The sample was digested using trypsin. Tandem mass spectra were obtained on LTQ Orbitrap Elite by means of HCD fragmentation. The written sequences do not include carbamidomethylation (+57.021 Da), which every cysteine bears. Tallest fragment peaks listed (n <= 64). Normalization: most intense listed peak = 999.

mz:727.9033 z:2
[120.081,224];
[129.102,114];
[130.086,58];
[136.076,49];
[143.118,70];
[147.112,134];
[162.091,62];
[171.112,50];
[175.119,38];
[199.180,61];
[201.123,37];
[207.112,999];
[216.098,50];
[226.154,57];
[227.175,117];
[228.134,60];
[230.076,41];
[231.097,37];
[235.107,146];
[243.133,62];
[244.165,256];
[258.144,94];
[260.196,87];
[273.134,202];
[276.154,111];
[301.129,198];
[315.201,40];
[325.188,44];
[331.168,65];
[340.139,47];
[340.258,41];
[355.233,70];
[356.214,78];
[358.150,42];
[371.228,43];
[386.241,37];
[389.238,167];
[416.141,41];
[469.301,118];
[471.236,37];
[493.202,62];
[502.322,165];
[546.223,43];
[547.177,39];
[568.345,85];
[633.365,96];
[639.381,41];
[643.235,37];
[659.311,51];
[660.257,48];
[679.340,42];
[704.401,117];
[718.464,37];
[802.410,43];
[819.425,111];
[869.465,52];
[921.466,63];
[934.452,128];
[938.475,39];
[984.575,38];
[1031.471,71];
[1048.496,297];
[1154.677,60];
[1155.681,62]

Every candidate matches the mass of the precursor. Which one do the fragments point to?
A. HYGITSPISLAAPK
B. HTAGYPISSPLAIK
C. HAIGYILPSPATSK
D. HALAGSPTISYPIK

Result: A, HYGITSPISLAAPK. In terms of matched b and y ions, the counts are 10 for A, 2 for B, 1 for C and 2 for D.

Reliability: 99%
Marked peaks:
  129.10 y1-H2O
  130.09 y1-NH3
  136.08 imm. Y
  147.11 y1
  226.15 y2-H2O
  244.17 y2
  273.13 a2
  301.13 b2
  315.20 y3
  340.14 b3-H2O
  358.15 b3
  386.24 y4
  471.24 b4
  568.35 y6-H2O
  659.31 b6
  938.48 b9-H2O
  984.58 y10
  1154.68 y12
  1155.68 y12 isotope